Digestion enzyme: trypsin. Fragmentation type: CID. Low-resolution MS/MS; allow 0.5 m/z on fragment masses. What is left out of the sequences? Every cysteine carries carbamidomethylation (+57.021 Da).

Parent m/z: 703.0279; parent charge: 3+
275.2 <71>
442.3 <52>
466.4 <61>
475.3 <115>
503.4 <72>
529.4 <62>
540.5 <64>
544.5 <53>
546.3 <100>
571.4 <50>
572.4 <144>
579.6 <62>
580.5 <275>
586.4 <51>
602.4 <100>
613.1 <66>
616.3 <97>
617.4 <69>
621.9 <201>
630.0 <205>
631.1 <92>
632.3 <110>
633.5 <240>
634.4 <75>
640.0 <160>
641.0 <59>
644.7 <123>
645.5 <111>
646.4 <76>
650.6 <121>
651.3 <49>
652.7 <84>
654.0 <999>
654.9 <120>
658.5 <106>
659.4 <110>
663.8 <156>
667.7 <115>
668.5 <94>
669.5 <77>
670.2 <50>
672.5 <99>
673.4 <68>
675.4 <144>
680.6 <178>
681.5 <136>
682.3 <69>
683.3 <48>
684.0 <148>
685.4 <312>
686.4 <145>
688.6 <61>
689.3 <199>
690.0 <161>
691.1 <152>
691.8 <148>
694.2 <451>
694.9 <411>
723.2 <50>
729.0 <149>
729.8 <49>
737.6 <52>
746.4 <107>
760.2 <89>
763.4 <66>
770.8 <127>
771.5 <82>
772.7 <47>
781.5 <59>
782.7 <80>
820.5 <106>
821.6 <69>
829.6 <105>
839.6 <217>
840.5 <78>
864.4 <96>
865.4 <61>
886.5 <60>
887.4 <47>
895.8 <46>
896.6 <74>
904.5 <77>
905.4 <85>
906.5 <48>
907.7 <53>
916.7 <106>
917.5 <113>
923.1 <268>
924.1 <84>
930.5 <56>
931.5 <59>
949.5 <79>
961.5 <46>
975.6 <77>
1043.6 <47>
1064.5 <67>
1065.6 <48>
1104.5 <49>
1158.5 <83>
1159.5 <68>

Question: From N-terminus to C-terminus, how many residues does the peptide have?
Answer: 19 amino acid residues.

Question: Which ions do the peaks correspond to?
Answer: 275.2 is y2 +KK, 503.4 is y4 +LD, 616.3 is y5 +I, 763.4 is y6 +F, 820.5 is y7 +G, 949.5 is y8 +E, 475.3 is y8²⁺, 1064.5 is y9 +D, 770.8 is y13²⁺, 839.6 is y14²⁺ +H, 650.6 is y17³⁺ +GTL, 930.5 is b9, 1043.6 is b10 +L, 1158.5 is b11 +D, 931.5 is y8-H2O, 654.0 is y11-H2O²⁺, 746.4 is b14²⁺ or y6-NH3, 821.6 is y7 isotope, 1065.6 is y9 isotope, 1159.5 is b11 isotope

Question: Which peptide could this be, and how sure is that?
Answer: TGGTLHESFLDEGFILDKK - firm